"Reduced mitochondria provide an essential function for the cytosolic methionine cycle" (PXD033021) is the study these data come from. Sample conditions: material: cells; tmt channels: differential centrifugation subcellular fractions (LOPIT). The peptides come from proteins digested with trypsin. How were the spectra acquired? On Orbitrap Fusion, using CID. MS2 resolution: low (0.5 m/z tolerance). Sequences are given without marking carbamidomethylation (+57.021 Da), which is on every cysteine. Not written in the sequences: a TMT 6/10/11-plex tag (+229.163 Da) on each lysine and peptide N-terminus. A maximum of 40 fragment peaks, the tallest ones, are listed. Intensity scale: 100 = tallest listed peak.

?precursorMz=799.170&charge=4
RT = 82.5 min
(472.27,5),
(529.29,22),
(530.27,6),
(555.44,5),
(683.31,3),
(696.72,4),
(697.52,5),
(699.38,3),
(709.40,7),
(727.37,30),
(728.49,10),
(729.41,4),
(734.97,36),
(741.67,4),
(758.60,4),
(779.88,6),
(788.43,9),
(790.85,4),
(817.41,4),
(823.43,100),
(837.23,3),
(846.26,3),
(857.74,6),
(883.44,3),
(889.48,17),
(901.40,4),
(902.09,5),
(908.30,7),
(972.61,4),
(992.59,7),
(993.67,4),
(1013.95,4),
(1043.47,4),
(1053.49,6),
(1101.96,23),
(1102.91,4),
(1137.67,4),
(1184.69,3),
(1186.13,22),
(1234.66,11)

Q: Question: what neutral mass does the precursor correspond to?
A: A neutral mass of 3192.651 Da follows from (m/z − 1.00728) × 4.

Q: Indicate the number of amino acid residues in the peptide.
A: Its length is 26 residues.

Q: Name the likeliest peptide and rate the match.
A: PSDPTPPAPPKEEGPEHDQAADLIAR (very high)

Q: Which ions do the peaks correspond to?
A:
472.27: y4
529.29: b3
530.27: b3 isotope
555.44: y10^2+
709.40: b5-H2O
727.37: b5
728.49: b5 isotope
734.97: y18^3+
823.43: y21^3+
889.48: y23^3+
972.61: y9
992.59: b8
993.67: b8 isotope
1101.96: y18^2+

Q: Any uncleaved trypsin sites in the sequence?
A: 1 found, after K11.

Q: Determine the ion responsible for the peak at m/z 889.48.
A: m/z 889.48, ion y23^3+, the last 23 residues (PTPPAPPKEEGPEHDQAADLIAR), charge 3+.

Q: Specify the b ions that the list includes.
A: b3, b5 and b8.